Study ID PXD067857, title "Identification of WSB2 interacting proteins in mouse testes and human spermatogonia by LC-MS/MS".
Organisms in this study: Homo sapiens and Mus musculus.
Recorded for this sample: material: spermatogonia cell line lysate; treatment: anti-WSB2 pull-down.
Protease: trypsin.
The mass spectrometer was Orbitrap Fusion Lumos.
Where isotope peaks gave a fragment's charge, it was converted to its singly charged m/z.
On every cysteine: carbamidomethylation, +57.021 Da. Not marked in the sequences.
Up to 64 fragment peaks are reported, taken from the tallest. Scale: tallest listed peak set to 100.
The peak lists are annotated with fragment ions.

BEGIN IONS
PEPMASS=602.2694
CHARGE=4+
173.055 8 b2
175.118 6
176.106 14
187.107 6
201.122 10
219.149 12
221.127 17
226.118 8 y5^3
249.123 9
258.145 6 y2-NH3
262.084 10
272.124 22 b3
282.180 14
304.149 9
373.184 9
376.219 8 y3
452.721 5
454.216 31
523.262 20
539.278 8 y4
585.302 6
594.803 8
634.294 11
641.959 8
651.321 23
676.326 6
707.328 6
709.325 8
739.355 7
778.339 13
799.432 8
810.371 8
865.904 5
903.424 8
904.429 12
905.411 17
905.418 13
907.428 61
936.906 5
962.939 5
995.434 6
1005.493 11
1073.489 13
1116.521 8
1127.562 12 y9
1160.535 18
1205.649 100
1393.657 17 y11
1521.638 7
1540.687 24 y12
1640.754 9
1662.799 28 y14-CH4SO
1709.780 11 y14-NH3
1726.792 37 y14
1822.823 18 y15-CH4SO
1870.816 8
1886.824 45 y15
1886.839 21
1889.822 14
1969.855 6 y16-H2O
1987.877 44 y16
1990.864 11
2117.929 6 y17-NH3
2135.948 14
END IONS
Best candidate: GDVFTCSVM[Oxidation]HEALH[Oxidation]NHYTQK
Confidence: 35%
Next best: GDVFTCSVM[Oxidation]HEALHNH[Oxidation]YTQK (35%); anything else (30%)
The peaks do not settle the modification site.
Neutral mass: 2405.048 Da